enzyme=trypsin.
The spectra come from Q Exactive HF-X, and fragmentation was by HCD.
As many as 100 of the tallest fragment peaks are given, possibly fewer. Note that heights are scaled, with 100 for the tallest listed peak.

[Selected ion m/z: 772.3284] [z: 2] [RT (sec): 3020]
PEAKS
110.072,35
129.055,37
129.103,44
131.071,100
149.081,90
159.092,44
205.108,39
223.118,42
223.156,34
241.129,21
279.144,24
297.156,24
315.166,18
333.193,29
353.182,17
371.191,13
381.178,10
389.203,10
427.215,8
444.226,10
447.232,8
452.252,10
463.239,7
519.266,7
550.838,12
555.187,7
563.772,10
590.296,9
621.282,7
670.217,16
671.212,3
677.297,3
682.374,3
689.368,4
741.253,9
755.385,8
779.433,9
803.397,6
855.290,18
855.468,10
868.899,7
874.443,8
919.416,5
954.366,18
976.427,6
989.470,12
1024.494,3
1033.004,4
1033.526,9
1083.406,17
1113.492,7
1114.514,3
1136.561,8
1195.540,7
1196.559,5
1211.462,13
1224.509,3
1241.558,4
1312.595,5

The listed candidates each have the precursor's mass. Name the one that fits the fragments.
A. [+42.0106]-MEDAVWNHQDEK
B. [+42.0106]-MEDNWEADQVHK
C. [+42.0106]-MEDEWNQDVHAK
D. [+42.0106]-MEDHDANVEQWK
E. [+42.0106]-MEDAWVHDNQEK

D

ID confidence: 0.99
Assignments:
y2 +WK 333.193
y4 +EQ 590.296
y5 +V 689.368
y6 +N 803.397
y7 +A 874.443
y8 +D 989.470
y9(2+) +H 563.772
y10 +D 1241.558
y10(2+) 621.282
b4 555.187
b5 +D 670.217
b6 +A 741.253
b7 +N 855.290
b8 +V 954.366
b9 +E 1083.406
b10 +Q 1211.462
y1-H2O 129.103
y3-NH3 444.226
y11-NH3(2+) 677.297
immonium H 110.072
immonium W 159.092